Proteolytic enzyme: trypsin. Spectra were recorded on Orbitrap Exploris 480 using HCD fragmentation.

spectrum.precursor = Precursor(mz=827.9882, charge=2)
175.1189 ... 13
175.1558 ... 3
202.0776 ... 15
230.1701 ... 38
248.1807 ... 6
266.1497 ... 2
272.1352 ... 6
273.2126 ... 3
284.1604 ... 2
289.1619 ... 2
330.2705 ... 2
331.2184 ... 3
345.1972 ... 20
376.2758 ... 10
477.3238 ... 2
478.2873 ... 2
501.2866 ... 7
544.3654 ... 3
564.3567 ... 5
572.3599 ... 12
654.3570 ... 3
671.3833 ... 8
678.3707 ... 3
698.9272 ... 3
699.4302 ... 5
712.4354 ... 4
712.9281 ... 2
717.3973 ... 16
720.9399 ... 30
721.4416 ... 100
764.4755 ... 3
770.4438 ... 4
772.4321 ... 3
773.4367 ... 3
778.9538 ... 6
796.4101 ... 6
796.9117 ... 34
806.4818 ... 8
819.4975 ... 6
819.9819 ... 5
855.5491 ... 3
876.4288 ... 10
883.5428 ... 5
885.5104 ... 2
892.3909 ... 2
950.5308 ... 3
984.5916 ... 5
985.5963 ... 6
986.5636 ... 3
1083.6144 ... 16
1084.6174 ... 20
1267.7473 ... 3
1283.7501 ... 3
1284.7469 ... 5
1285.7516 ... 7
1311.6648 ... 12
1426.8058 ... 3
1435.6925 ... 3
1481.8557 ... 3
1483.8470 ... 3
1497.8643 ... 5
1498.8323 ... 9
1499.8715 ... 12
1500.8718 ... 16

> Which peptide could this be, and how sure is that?
1. VDK[TMT6plex]PTITPVSVNR, 99%

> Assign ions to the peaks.
230.17 -> whole tag; 720.94 -> y11++; 1084.62 -> y10 M+1; 1083.61 -> y10; 175.12 -> y1; 572.36 -> b3; 671.38 -> y6; 985.60 -> b7 M+1; 272.14 -> y2-NH3; 984.59 -> b7; 883.54 -> b6; 772.43 -> y7; 855.55 -> a6; 1267.75 -> b10; 544.37 -> a3; 986.56 -> y9; 654.36 -> y6-NH3; 266.15 -> PVS-H2O internal; 284.16 -> PVS internal; 885.51 -> y8; 289.16 -> y2

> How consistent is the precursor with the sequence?
We calculate m/z 827.9881, so the error is +0.1 ppm.

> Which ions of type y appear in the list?
y1, y2, y6, y7, y8, y9, y10 and y11.